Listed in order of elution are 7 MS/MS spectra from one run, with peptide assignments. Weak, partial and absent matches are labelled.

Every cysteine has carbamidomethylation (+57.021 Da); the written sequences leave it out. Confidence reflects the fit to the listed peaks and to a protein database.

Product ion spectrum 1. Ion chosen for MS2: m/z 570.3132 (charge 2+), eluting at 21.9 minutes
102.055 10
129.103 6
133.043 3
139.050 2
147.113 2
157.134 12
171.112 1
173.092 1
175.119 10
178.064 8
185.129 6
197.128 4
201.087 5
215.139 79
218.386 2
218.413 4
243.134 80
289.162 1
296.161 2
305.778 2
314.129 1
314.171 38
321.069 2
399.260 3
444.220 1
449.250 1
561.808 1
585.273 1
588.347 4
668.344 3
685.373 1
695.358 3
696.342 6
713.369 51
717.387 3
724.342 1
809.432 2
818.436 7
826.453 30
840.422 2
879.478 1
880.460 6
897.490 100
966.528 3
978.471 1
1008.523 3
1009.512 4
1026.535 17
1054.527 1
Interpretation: LEALKE[Dehydrated]NGGAR
Conf.: 0.80
Runners-up: none in contention
Marked peaks:
m/z 897.490: y9+
m/z 243.134: b2+
m/z 215.139: a2+
m/z 713.369: y7+
m/z 314.171: b3+
m/z 826.453: y8+
m/z 1026.535: y10+
m/z 157.134: internal AL-CO
m/z 102.055: immonium E
m/z 175.119: y1+
m/z 880.460: y9-NH3+
m/z 185.129: internal AL
m/z 696.342: y7-NH3+
m/z 201.087: internal EA
m/z 1009.512: y10-NH3+
m/z 1008.523: y10-H2O+
m/z 695.358: y7-H2O+
m/z 809.432: y8-NH3+
m/z 296.161: b3-H2O+
m/z 173.092: internal EA-CO
m/z 585.273: y6+
m/z 879.478: y9-H2O+
m/z 449.250: y9++

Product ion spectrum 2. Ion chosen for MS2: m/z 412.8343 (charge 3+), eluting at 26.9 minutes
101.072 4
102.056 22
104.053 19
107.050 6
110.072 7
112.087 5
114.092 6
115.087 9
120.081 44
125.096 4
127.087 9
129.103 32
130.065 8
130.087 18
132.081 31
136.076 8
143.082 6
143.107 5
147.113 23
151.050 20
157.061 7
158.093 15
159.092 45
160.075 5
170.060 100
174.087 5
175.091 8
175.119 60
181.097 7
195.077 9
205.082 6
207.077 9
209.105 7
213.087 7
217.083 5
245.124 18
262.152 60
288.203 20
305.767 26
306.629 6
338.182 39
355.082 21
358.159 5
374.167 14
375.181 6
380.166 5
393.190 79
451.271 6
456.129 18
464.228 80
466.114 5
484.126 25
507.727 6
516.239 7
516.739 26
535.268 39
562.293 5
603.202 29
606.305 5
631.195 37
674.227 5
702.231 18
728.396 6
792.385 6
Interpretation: NSEEFAAAMSR + an aluminium ion in place of three protons (+23.958 Da) (site open)
Conf.: 0.90
Runners-up: none in contention
Marked peaks:
m/z 464.228: y4+
m/z 393.190: y3+
m/z 262.152: y2+
m/z 175.119: y1+
m/z 120.081: immonium F
m/z 535.268: y5+
m/z 631.195: b5+
m/z 603.202: a5+
m/z 484.126: b4+
m/z 102.056: immonium E
m/z 355.082: b3+
m/z 104.053: immonium M
m/z 702.231: b6+
m/z 245.124: y2-NH3+
m/z 456.129: a4+
m/z 158.093: y1-NH3+
m/z 115.087: internal AA-CO
m/z 375.181: y3-H2O+
m/z 143.082: internal AA
m/z 112.087: immonium R-NH3
m/z 174.087: a2+
m/z 606.305: y6+
m/z 466.114: b4-H2O+

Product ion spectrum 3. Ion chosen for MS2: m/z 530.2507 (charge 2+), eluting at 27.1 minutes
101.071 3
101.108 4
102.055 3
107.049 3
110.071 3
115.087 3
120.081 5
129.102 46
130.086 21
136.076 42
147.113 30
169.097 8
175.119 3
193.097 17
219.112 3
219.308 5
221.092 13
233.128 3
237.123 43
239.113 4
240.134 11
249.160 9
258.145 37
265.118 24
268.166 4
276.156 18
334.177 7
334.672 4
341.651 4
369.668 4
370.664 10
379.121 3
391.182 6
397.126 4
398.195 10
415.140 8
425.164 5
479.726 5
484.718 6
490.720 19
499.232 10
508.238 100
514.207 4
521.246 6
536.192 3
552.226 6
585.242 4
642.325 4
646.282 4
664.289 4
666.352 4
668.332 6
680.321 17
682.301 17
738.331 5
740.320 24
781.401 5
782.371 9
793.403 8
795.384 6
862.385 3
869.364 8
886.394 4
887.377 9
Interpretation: TYLPAVDEK and an aluminium ion in place of three protons (+23.958 Da), position not fixed by the fragments
Conf.: 0.90
Runners-up: none in contention
Marked peaks:
m/z 129.102: y1-H2O+
m/z 237.123: a2+
m/z 136.076: immonium Y
m/z 258.145: y2-H2O+
m/z 147.113: y1+
m/z 265.118: b2+
m/z 130.086: y1-NH3+
m/z 276.156: y2+
m/z 682.301: y6+
m/z 398.195: y7++
m/z 415.140: y3+
m/z 795.384: y7+
m/z 521.246: precursor-H2O++
m/z 479.726: y8++
m/z 664.289: y6-H2O+
m/z 268.166: internal PAV
m/z 101.108: immonium K
m/z 341.651: y6++
m/z 585.242: y5+
m/z 397.126: y3-H2O+
m/z 514.207: y4+
m/z 102.055: immonium E
m/z 536.192: internal PAVD[Cation:Al]E

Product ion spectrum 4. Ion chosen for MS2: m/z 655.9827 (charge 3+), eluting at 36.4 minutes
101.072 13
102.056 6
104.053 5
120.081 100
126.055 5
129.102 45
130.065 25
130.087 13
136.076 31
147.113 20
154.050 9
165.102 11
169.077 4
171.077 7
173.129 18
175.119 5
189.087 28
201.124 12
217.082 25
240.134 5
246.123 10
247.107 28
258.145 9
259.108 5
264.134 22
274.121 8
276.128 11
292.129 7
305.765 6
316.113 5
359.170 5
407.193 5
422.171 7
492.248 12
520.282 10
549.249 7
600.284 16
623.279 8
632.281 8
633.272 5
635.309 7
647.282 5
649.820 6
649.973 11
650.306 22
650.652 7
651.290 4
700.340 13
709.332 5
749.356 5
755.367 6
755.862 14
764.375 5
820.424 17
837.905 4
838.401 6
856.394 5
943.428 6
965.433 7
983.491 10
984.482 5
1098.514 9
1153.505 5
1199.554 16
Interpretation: QYFQTVTDYGKDLMEK
Conf.: 0.99
Runners-up: none in contention
Calculated mass: 1964.9190 Da
Matched intensity: 74%
Peptide ends: one end was not made by the enzyme
Marked peaks:
m/z 120.081: immonium F
m/z 129.102: y1-H2O+
m/z 136.076: immonium Y
m/z 189.087: internal TD-CO
m/z 217.082: internal TD
m/z 650.306: precursor-NH3+++
m/z 264.134: a2+
m/z 147.113: y1+
m/z 173.129: internal TV-CO
m/z 820.424: y7+
m/z 1199.554: y10+
m/z 600.284: y10++
m/z 755.862: y13-NH3++
m/z 130.087: y1-NH3+
m/z 700.340: y12++
m/z 101.072: a1+
m/z 492.248: y8++
m/z 201.124: internal TV
m/z 649.973: precursor-H2O+++
m/z 520.282: y4+
m/z 983.491: y8+
m/z 1098.514: y9+
m/z 258.145: y2-H2O+
m/z 274.121: b2-H2O+
m/z 635.309: y5+
m/z 549.249: b4-H2O+
m/z 965.433: b8-H2O+
m/z 292.129: b2+
m/z 422.171: b3-NH3+
m/z 838.401: y14++ isotope
m/z 649.820: y11++
m/z 102.056: immonium E
m/z 755.367: y13-H2O++
m/z 407.193: y3+
m/z 104.053: immonium M
m/z 749.356: b6-H2O+
m/z 764.375: y13++
m/z 837.905: y14++

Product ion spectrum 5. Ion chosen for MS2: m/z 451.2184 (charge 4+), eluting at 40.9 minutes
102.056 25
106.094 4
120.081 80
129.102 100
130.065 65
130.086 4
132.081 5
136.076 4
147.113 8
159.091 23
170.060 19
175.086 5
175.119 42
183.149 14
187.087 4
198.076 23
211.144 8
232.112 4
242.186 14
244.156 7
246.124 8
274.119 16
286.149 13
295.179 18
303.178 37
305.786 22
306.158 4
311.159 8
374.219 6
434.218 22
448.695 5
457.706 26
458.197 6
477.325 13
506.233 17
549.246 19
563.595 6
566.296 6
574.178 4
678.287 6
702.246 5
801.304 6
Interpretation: LKSWFEPLVEDMQR plus an aluminium ion in place of three protons (+23.958 Da), site not determined
Conf.: 0.90
Runners-up: none in contention
Marked peaks:
m/z 120.081: immonium F
m/z 175.119: y1+
m/z 303.178: y2+
m/z 457.706: y7++
m/z 102.056: immonium E
m/z 159.091: immonium W
m/z 434.218: y3+
m/z 549.246: y4+
m/z 506.233: y8++
m/z 274.119: internal SW
m/z 242.186: b2+
m/z 183.149: internal PL-CO
m/z 286.149: y2-NH3+
m/z 246.124: internal SW-CO
m/z 211.144: internal PL
m/z 563.595: y13+++
m/z 702.246: y5+
m/z 448.695: y7-H2O++

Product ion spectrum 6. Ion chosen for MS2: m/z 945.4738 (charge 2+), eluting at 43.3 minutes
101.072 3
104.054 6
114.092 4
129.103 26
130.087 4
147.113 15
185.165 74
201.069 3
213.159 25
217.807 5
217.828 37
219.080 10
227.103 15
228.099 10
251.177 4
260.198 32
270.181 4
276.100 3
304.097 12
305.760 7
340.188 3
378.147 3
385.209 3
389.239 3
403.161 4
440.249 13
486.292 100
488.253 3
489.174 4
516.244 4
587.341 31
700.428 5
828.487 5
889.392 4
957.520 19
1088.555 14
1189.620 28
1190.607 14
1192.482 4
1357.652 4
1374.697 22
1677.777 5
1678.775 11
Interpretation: VIGN[Deamidated]MGQTMEQLTPELK
Conf.: 0.99
Runners-up: none in contention
Calculated mass: 1888.9274 Da
Matched intensity: 79%
Marked peaks:
m/z 486.292: y4+
m/z 185.165: a2+
m/z 260.198: y2+
m/z 587.341: y5+
m/z 1189.620: y10+
m/z 129.103: y1-H2O+
m/z 213.159: b2+
m/z 1374.697: y12+
m/z 957.520: y8+
m/z 227.103: internal PE
m/z 147.113: y1+
m/z 1088.555: y9+
m/z 440.249: internal QLTP
m/z 304.097: internal GN[Deamidated]M
m/z 104.054: immonium M
m/z 828.487: y7+
m/z 1677.777: y15+
m/z 700.428: y6+
m/z 516.244: b5+
m/z 270.181: b3+
m/z 130.087: y1-NH3+
m/z 1357.652: y12-NH3+
m/z 385.209: b4+
m/z 389.239: y3+
m/z 488.253: a5+
m/z 340.188: internal PEL
m/z 101.072: immonium Q

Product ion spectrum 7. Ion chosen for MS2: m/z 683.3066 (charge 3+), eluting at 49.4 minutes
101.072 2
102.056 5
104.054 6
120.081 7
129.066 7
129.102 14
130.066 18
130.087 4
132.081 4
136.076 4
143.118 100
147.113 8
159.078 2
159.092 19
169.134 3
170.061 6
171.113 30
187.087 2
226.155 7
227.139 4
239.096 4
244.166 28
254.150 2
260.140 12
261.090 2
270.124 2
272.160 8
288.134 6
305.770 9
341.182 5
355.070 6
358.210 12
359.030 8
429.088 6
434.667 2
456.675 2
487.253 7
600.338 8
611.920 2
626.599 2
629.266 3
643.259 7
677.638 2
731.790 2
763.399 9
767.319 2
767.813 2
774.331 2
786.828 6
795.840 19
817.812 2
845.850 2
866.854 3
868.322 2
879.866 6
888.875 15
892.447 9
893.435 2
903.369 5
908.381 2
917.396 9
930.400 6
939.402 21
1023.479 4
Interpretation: GITWGEETLMEYLENPK, carrying a potassium ion in place of a proton (+37.956 Da) at an undetermined site
Conf.: 0.90
Runners-up: none in contention
Marked peaks:
m/z 143.118: a2+
m/z 171.113: b2+
m/z 244.166: y2+
m/z 939.402: y15++
m/z 159.092: immonium W
m/z 795.840: y13++
m/z 888.875: y14++
m/z 129.102: y1-H2O+
m/z 260.140: internal TW-CO
m/z 358.210: y3+
m/z 763.399: y6+
m/z 892.447: y7+
m/z 272.160: b3+
m/z 147.113: y1+
m/z 600.338: y5+
m/z 226.155: y2-H2O+
m/z 487.253: y4+
m/z 786.828: y13-H2O++
m/z 930.400: y15-H2O++
m/z 288.134: internal TW
m/z 104.054: immonium M
m/z 879.866: y14-H2O++
m/z 341.182: y3-NH3+
m/z 102.056: immonium E
m/z 1023.479: y8+
m/z 130.087: y1-NH3+
m/z 136.076: immonium Y
m/z 227.139: y2-NH3+
m/z 254.150: b3-H2O+
m/z 270.124: internal TW-H2O
m/z 677.638: precursor-NH3+++
m/z 767.813: y12++ isotope
m/z 261.090: internal ME
m/z 767.319: y12++

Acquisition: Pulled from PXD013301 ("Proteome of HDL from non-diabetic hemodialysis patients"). Organism of origin: Homo sapiens. Conditions of this sample: material: HDL from plasma; clinical group: healthy control (potential kidney donor). The sample was digested using trypsin. Measured on Q Exactive.